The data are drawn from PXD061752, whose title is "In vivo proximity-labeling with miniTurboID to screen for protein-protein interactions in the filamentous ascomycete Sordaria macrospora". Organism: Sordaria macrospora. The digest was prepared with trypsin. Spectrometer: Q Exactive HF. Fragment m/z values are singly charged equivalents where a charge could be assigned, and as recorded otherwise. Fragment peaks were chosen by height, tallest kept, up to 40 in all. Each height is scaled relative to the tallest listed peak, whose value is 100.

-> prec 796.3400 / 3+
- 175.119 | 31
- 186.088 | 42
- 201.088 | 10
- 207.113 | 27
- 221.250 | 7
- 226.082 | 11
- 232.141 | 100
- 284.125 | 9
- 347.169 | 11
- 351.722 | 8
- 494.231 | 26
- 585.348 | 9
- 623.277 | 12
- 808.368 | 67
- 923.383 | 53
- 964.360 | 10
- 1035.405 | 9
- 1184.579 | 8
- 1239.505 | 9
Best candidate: YANDADAENAIANMDGQEFDGR
Confidence in the match: highly likely, 90%
Elemental formula: C97H143N29O40S | Error: +9.0 ppm | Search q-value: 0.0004 | Protein match: RRM domain-containing protein (SMACR_04282, A0A8S9A220) | Neutral mass: 2385.998 Da | Stretches of unproven order: Y1-N9, A12-M14, G16-Q17
Assigned peaks:
y1: 175.119
int. AN: 186.088
int. AE: 201.088
a2: 207.113
y2: 232.141
y3: 347.169
y4: 494.231
y5: 623.277
y7: 808.368
y8: 923.383
b9: 964.360
b10: 1035.405
y11: 1239.505